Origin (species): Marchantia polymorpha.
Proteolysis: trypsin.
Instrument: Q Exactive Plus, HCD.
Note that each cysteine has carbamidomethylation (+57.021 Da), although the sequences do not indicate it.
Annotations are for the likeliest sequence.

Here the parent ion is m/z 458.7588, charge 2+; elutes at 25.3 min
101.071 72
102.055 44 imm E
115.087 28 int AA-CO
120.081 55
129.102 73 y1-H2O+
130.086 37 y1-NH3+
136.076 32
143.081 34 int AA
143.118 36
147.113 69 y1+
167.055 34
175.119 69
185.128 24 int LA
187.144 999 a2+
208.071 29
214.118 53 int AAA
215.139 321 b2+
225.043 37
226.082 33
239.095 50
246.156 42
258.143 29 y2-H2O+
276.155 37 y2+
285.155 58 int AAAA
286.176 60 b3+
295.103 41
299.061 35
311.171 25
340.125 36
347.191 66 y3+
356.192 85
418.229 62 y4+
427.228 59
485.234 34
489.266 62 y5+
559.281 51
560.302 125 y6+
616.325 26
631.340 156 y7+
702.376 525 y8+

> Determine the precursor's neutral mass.
Applying (m/z − 1.00728) × 2 yields 915.503 Da.

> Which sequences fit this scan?
TLAAAAAAEK
Estimated confidence: 0.99